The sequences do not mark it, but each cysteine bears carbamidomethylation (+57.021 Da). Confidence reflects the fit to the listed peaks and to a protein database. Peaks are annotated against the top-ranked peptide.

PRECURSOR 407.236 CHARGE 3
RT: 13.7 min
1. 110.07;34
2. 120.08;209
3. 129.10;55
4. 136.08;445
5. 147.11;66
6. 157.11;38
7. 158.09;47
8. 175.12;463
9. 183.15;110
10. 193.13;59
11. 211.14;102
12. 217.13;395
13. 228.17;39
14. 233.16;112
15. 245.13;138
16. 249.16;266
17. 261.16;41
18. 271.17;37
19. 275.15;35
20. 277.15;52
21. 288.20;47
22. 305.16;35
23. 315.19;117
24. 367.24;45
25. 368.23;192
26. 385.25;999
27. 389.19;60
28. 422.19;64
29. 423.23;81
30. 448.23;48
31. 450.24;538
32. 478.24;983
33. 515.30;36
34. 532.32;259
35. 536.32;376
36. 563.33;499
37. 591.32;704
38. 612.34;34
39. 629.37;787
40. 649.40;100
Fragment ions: 175.12 is y(1) +R; 288.20 is y(2) +L; 385.25 is y(3) +P; 193.13 is y(3)^2+; 532.32 is y(4) +F; 629.37 is y(5) +P; 315.19 is y(5)^2+; 478.24 is b(4); 591.32 is b(5) +L; 157.11 is y(1)-H2O; 158.09 is y(1)-NH3; 271.17 is y(2)-NH3; 367.24 is y(3)-H2O; 368.23 is y(3)-NH3; 515.30 is y(4)-NH3; 612.34 is y(5)-NH3; 389.19 is b(3)-H2O; 450.24 is a(4); 563.33 is a(5); 183.15 is LP-CO internal; 211.14 is LP internal; 217.13 is PF-CO internal; 245.13 is PF internal; 120.08 is immonium F; 136.08 is immonium Y
Ranking:
* RYSALPFPLR	very strong, 99%
Modified residues: none; Formula: C58H90N16O13; Monoisotopic mass: 1218.6873 Da; Explained intensity: 84%; Bonds covered: 6 of 9; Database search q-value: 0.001; Source protein: Proliferation-associated protein A (prlA, Q1ZXG4); Location: 276-285; Taxon: Dictyostelium discoideum; Order not shown by the fragments: R1-A4

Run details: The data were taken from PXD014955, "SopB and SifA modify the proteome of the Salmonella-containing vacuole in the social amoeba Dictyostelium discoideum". The study's record names Dictyostelium discoideum and Salmonella enterica subsp. enterica serovar Typhimurium str. 14028S. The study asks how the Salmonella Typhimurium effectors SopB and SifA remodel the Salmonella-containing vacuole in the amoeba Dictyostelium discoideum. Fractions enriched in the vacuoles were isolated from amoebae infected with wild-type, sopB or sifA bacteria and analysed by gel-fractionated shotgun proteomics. Recorded for this sample: fraction: gel slice 6. Enzyme used for proteolysis: trypsin. Instrument = Q Exactive; fragmentation = HCD.